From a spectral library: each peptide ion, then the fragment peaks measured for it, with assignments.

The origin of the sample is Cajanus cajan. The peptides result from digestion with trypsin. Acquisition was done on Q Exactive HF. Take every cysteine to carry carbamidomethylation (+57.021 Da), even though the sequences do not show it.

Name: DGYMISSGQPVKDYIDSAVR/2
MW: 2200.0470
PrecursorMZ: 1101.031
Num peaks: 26
136.076 41 Y immonium
175.119 13 y1
203.079 4
222.014 73
222.026 4
291.097 4
302.553 18
336.118 81 b3
352.132 4 internal GYM
432.256 46 y4
467.159 30 b4
547.282 6 y5
811.411 5 y15^2+
823.430 28 y7
868.449 6
933.477 5 y17^2+
938.454 17 y8
1043.512 13 y19^2+
1066.555 18 y9
1092.520 6 parent-NH3^2+
1262.673 100 y11
1390.719 5 y12
1447.758 26 y13
1534.783 21 y14
1621.815 52 y15
1734.898 15 y16
Assignment confidence: secure

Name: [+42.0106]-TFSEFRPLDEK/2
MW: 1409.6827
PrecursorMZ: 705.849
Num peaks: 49
130.065 6
130.087 32 y1-NH3
136.076 33
147.113 40 y1
159.092 21
173.129 11
175.119 8
177.103 7
182.023 7
187.144 48
205.098 6
215.139 24
217.083 8 internal SE
217.097 11
222.667 53
222.681 32
227.103 7
240.135 8
258.145 60 y2-H2O
273.123 25 b2-H2O
276.156 31 y2
294.182 21
326.171 8 internal PLD
331.199 8
334.138 7
360.156 12 b3-H2O
480.261 8
601.319 12 y5
612.301 9
629.341 12
634.318 11 y10^2+
650.368 7
757.424 9 y6
758.382 12
810.379 26 b6
824.455 7
836.431 30
845.415 31
869.410 7
904.488 43 y7
974.462 8
980.511 8
992.487 33
1033.530 23 y8
1102.549 9 y9-H2O
1117.522 8 b9-H2O
1120.568 54 y9
1135.542 100 b9
1267.630 11 y10
Assignment confidence: secure

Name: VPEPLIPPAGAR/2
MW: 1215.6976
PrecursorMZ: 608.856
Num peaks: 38
130.087 4
136.076 13
147.113 3
169.097 3 internal PA
169.133 11 a2
175.119 18 y1
183.150 13 internal PL-CO
197.129 12 b2
199.108 10 internal PE-CO
199.181 3
209.092 3 internal PE-H2O
211.144 33 internal PL
222.524 3
222.536 43
226.083 3
227.103 20 internal PE
235.107 3
244.166 3
274.188 3
284.663 12 y6^2+
302.555 15
324.155 4 internal PEP
324.228 14 internal PLI
326.170 3 b3
437.241 4 internal PEPL
471.267 3 y5
550.315 4 y11-H2O^2+
551.293 5 y6-NH3
561.314 3
568.320 100 y6
615.383 5
630.334 3
681.404 19 y7
794.489 5 y8
859.454 4
891.541 79 y9
1002.578 3 y10-H2O
1020.583 13 y10
Assignment confidence: secure